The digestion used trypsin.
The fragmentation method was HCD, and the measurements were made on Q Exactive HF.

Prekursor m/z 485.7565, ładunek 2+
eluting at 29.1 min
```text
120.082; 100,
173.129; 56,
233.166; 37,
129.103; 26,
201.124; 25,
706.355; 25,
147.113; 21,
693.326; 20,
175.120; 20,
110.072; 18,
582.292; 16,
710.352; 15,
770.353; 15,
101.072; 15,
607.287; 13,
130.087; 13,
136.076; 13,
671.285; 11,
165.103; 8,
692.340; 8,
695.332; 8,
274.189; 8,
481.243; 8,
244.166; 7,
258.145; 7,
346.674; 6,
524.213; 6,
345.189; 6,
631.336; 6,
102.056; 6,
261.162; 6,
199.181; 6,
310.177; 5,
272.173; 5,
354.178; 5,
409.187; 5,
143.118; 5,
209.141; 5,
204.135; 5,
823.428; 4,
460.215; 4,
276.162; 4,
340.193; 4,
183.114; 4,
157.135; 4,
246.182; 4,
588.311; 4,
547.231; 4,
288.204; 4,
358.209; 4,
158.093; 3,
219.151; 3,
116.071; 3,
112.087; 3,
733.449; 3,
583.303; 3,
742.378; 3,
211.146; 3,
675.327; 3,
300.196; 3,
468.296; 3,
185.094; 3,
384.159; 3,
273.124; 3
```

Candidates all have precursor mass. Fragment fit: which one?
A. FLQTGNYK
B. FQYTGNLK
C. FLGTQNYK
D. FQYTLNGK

Candidate A, FLQTGNYK. How many b and y ions does each candidate match? 7 for A, 2 for B, 5 for C and 3 for D.

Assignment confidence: very high
Labelled peaks: 101.072 is Imm-Q | 120.082 is Imm-F | 129.103 is y1-18 | 130.087 is y1-17 | 136.076 is Imm-Y | 147.113 is y1 | 233.166 is a2 | 261.162 is b2 | 310.177 is y2 | 346.674 is y6-18^2 | 481.243 is y4 | 582.292 is y5 | 692.340 is y6-18 | 693.326 is y6-17 | 710.352 is y6 | 823.428 is y7